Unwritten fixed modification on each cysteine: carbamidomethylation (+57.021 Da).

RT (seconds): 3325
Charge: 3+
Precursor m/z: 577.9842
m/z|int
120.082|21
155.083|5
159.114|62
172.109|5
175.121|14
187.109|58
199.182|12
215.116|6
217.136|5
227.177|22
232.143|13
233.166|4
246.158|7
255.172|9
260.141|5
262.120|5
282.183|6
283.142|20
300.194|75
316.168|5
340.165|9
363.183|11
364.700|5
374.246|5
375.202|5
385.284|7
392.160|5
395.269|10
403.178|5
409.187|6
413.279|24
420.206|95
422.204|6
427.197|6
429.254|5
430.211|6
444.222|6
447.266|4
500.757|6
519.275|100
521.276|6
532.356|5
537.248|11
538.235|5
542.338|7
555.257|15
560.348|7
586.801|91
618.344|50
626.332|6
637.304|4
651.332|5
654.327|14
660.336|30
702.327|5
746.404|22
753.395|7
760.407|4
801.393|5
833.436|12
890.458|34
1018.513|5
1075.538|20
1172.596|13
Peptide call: SVLLFPGQGSQVVGMGR (99%)
Chemical formula: C76H126N22O22S
Calculated monoisotopic mass: 1730.9138 Da
Protein: Malonyl-CoA-acyl carrier protein transacylase, mitochondrial (MCAT, Q8IVS2)
Residues: 63-79
Species: Homo sapiens
Stretches of unproven order: S1-V2
Annotation: F immonium = 120.082; internal-PG = 155.083; a2 = 159.114; y1 = 175.121; b2 = 187.109; internal-LL-CO = 199.182; y2-NH3 = 215.116; internal-LL = 227.177; y2 = 232.143; y5++ = 260.141; b3-H2O = 282.183; internal-PGQ = 283.142; b3 = 300.194; internal-PGQG = 340.165; y3 = 363.183; internal-LLF = 374.246; a4 = 385.284; b4-H2O = 395.269; y4-NH3 = 403.178; b4 = 413.279; y4 = 420.206; internal-PGQGS = 427.197; internal-FPGQ = 430.211; y10-H2O++ = 500.757; y5 = 519.275; a5 = 532.356; b5-H2O = 542.338; internal-PGQGSQ = 555.257; b5 = 560.348; y12++ = 586.801; y6 = 618.344; y13-H2O++ = 651.332; y13++ = 660.336; y7 = 746.404; y8 = 833.436; y9 = 890.458; y10 = 1018.513; y11 = 1075.538; y12 = 1172.596

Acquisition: Species sampled: Homo sapiens. MS2 fragmentation method: HCD.